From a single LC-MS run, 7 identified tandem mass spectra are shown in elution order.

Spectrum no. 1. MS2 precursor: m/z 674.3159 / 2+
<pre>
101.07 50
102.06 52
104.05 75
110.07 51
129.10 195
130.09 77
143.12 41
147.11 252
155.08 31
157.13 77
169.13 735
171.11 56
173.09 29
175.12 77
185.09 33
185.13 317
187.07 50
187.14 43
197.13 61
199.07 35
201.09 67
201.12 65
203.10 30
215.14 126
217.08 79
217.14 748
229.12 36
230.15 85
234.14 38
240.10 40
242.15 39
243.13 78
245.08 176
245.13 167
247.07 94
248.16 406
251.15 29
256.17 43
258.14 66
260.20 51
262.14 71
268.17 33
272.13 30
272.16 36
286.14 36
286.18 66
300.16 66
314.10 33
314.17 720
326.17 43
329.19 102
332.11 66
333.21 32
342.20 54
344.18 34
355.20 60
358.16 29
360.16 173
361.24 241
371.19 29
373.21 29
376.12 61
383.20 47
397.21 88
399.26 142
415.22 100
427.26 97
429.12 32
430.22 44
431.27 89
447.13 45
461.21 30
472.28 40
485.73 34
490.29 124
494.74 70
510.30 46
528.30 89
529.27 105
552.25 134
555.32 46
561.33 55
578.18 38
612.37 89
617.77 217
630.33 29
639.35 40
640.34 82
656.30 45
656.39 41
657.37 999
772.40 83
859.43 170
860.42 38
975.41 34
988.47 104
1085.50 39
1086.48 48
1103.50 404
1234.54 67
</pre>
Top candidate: LMDESDPERQK (very high, 99%)
Mods: none
Elemental formula: C54H90N16O22S
Bonds covered: 8 of 10
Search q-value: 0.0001
Protein's organism: Caenorhabditis elegans
Labelled peaks: y1 at 147.11, y3 at 431.27, y5 at 657.37, y5^2 at 329.19, y6 at 772.40, y7 at 859.43, y7^2 at 430.22, y8 at 988.47, y8^2 at 494.74, y9 at 1103.50, y9^2 at 552.25, y10 at 1234.54, y10^2 at 617.77, b2 at 245.13, b3 at 360.16, y1-18 at 129.10, y1-17 at 130.09, y2-17 at 258.14, y5-18 at 639.35, y5-17 at 640.34, y8-18^2 at 485.73, y9-17 at 1086.48, a2 at 217.14, int. DES-18 at 314.10, int. DES at 332.11, int. MDE at 376.12, int. PER at 383.20, int. DESD at 447.13, imm. Q at 101.07, imm. E at 102.06, imm. M at 104.05

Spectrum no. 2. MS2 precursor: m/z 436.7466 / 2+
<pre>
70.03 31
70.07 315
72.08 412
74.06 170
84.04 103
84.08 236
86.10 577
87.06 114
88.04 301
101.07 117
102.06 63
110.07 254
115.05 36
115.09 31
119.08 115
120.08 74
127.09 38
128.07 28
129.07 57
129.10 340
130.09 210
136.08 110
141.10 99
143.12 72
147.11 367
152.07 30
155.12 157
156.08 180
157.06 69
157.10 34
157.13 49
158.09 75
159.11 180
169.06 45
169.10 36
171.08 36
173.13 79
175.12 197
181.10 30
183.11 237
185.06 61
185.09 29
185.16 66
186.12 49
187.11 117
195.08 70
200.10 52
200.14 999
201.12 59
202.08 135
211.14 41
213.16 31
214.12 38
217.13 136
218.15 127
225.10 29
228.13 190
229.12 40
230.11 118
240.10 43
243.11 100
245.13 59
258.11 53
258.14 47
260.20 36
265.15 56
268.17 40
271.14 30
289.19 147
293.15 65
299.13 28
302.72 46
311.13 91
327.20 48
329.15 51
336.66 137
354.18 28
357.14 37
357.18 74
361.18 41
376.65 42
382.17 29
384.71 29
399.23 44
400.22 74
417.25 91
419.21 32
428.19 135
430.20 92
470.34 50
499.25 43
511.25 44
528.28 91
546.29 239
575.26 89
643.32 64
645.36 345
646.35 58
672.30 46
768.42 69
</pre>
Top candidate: NLVEQAAK (very high, 99%)
Mods: none
Elemental formula: C37H65N11O13
Bonds covered: 6 of 7
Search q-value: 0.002
Protein's organism: Caenorhabditis elegans
Labelled peaks: y1 at 147.11, y2 at 218.15, y3 at 289.19, y4 at 417.25, y5 at 546.29, y6 at 645.36, b2 at 228.13, b3 at 327.20, y1-18 at 129.10, y1-17 at 130.09, y2-17 at 201.12, y4-18 at 399.23, y4-17 at 400.22, y5-18 at 528.28, a1 at 87.06, a2 at 200.14, int. QAA at 271.14, int. EQA-18 at 311.13, int. EQA at 329.15, int. VEQ at 357.18, imm. V at 72.08, imm. E-18 at 84.04, imm. K-17 at 84.08, imm. L/I at 86.10, imm. Q at 101.07, imm. E at 102.06

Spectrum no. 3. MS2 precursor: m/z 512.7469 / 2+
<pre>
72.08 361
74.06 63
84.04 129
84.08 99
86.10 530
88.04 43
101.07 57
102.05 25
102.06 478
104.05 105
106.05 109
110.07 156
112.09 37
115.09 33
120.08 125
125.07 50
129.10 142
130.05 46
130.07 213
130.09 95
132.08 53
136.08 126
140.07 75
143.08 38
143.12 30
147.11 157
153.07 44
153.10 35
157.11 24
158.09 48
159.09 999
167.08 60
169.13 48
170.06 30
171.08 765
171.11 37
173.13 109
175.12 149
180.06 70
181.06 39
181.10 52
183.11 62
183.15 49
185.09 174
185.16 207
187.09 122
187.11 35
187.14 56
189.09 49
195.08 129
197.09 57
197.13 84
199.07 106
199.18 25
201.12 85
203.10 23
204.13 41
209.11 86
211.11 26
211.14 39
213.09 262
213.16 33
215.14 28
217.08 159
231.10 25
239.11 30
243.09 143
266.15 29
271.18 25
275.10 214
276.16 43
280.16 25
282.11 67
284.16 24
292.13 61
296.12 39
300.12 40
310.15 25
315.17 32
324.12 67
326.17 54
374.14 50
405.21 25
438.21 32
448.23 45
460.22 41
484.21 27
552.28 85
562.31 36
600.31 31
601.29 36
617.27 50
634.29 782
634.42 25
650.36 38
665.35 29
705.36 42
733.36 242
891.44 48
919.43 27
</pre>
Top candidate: RYQADVWS (high, 85%)
Mods: none
Elemental formula: C46H65N13O14
Bonds covered: 4 of 7
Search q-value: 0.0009
Protein's organism: Caenorhabditis elegans
Labelled peaks: y1 at 106.05, y2 at 292.13, b3 at 448.23, b5 at 634.29, b6 at 733.36, b7 at 919.43, b7^2 at 460.22, y1-18 at 88.04, b5-17 at 617.27, a6 at 705.36, a7 at 891.44, imm. V at 72.08, imm. Q-17 at 84.04, imm. Q at 101.07, imm. R-17 at 112.09, imm. Y at 136.08, imm. W at 159.09

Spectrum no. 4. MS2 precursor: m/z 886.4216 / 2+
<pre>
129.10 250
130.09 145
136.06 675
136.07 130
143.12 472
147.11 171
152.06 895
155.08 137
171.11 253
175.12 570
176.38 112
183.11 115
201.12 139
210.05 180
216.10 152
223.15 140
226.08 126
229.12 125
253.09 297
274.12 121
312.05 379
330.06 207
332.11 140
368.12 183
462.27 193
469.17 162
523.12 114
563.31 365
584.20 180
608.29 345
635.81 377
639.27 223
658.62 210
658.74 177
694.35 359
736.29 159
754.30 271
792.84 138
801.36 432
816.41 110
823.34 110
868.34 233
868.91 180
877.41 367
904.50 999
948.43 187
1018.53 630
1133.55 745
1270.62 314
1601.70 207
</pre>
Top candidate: AVTDDHDNPIMTSTVR (very high, 99%)
Mods: none
Elemental formula: C72H118N22O28S
Bonds covered: 9 of 15
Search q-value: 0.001
Protein's organism: Caenorhabditis elegans
Labelled peaks: y1 at 175.12, y4 at 462.27, y5 at 563.31, y6 at 694.35, y8 at 904.50, y9 at 1018.53, y10 at 1133.55, y11 at 1270.62, y11^2 at 635.81, y14 at 1601.70, y14^2 at 801.36, b2 at 171.11, b6 at 639.27, b7 at 754.30, b8 at 868.34, y14-17^2 at 792.84, b7-18 at 736.29, a2 at 143.12, parent-18^2 at 877.41, int. VT-18 at 183.11, int. VT at 201.12, int. DH at 253.09, int. TDD at 332.11, int. TDDH at 469.17

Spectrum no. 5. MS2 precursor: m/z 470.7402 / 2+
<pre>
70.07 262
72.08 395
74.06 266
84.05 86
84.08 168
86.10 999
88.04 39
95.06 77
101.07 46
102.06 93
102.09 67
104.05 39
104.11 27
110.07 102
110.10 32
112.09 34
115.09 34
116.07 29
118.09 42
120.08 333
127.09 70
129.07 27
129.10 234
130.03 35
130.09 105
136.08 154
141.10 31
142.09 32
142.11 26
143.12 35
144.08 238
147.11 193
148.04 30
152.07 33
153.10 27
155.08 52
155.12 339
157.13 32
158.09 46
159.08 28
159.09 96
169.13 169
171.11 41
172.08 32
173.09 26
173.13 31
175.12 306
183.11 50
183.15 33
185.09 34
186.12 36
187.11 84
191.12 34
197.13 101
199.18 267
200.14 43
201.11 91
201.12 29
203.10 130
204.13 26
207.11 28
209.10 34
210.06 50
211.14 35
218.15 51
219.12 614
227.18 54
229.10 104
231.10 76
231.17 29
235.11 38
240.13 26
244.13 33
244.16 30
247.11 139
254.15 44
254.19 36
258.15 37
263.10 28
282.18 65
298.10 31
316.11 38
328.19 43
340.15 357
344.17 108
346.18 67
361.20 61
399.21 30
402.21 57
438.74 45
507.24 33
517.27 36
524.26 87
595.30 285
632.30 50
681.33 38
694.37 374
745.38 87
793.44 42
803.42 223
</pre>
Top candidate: M[Oxidation]VVAYWR (very high, 99%)
Mods: oxidation on M1
Elemental formula: C44H65N11O10S
Bonds covered: 6 of 6
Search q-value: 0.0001
Protein's organism: Caenorhabditis elegans
Labelled peaks: y1 at 175.12, y2 at 361.20, y3 at 524.26, y4 at 595.30, y5 at 694.37, y6 at 793.44, b2 at 247.11, b3 at 346.18, y1-17 at 158.09, y2-17 at 344.17, y3-17 at 507.24, b2-64 at 183.11, b2-18 at 229.10, b3-64 at 282.18, a2 at 219.12, parent-64^2 at 438.74, imm. V at 72.08, imm. M at 104.05, imm. R-17 at 112.09, imm. Y at 136.08, imm. W at 159.09

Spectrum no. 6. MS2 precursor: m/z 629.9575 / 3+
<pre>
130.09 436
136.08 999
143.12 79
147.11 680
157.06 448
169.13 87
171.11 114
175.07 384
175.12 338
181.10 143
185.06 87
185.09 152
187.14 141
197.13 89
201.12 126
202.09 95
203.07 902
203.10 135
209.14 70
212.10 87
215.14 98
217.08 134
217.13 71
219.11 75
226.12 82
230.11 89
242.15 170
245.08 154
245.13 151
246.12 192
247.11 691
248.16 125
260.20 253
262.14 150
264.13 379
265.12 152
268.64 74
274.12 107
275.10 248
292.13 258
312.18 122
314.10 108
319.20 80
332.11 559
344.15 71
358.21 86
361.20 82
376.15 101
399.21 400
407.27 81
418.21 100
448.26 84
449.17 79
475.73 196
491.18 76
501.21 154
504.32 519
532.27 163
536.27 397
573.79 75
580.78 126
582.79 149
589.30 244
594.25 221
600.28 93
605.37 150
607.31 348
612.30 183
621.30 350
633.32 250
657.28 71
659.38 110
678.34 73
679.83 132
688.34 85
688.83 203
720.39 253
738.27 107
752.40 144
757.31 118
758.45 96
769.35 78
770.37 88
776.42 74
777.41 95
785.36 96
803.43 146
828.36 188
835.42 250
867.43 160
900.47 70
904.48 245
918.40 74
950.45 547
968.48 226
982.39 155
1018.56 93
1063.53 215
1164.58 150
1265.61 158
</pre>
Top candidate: SDEYQTTIDDLAHSHR (very high, 99%)
Mods: none
Elemental formula: C78H118N24O31
Bonds covered: 13 of 15
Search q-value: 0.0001
Protein's organism: Caenorhabditis elegans
Labelled peaks: y1 at 175.12, y2 at 312.18, y3 at 399.21, y4 at 536.27, y4^2 at 268.64, y5 at 607.31, y6 at 720.39, y7 at 835.42, y7^2 at 418.21, y8 at 950.45, y8^2 at 475.73, y9 at 1063.53, y9^2 at 532.27, y10 at 1164.58, y10^2 at 582.79, y11 at 1265.61, y11^2 at 633.32, b2 at 203.07, b3 at 332.11, y5-18 at 589.30, y10-18^2 at 573.79, y12-18^2 at 688.34, y12-17^2 at 688.83, y13-17^2 at 770.37, b2-18 at 185.06, b3-18 at 314.10, a2 at 175.07, int. TI-28 at 187.14, int. TI-18 at 197.13, int. QT-18 at 212.10, int. TI at 215.14, int. DE-28 at 217.08, int. QT at 230.11, int. DE at 245.08, int. YQ-28 at 264.13, int. YQ at 292.13, int. IDD at 344.15, imm. Y at 136.08

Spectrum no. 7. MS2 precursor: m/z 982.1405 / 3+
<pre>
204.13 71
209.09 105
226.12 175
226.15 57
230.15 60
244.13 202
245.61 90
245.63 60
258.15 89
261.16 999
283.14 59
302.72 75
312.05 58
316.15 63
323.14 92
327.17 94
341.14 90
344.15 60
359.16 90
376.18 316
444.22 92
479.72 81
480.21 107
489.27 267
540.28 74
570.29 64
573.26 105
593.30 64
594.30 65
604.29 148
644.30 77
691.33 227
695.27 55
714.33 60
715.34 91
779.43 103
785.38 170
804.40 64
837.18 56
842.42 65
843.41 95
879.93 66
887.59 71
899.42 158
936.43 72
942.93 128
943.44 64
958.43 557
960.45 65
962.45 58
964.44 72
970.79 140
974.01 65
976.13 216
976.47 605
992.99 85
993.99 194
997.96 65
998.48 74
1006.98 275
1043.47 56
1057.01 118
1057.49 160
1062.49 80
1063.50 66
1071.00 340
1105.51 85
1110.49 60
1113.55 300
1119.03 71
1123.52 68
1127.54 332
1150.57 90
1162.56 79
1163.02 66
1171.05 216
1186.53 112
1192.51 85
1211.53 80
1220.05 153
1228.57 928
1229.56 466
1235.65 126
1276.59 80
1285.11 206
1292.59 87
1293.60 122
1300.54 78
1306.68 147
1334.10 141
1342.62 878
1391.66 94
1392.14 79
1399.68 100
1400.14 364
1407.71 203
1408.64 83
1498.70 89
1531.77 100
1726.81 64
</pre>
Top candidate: RSAEEAAQDVENLRNNSQQLSDLDNK (very high, 99%)
Mods: none
Elemental formula: C117H194N40O49
Bonds covered: 20 of 25
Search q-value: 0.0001
Protein's organism: Caenorhabditis elegans
Labelled peaks: y2 at 261.16, y3 at 376.18, y4 at 489.27, y5 at 604.29, y6 at 691.33, y7 at 804.40, y13 at 1531.77, y15^2 at 879.93, y17^2 at 993.99, b4 at 444.22, b5 at 573.26, b6 at 644.30, b7 at 715.34, b8 at 843.41, b9 at 958.43, b9^2 at 479.72, b10 at 1057.49, b11 at 1186.53, b14^2 at 785.38, b15^2 at 842.42, b16^2 at 899.42, b17^2 at 942.93, b18^2 at 1006.98, b19^2 at 1071.00, b20^2 at 1127.54, b21^2 at 1171.05, b22^2 at 1228.57, b23^2 at 1285.11, b24^2 at 1342.62, y2-17 at 244.13, y3-17 at 359.16, b18-18^2 at 997.96, b18-17^2 at 998.48, b19-17^2 at 1062.49, b20-17^2 at 1119.03, b21-17^2 at 1162.56, b22-17^2 at 1220.05, b23-17^2 at 1276.59, b24-17^2 at 1334.10, parent-18^3 at 976.13, parent-17^3 at 976.47, int. LSD at 316.15

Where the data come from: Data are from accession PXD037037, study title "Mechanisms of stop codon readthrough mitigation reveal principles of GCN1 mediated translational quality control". Species listed for the study: Caenorhabditis elegans and Homo sapiens. Digestion enzyme: trypsin. Tandem mass spectra were obtained on Q Exactive HF by means of HCD fragmentation.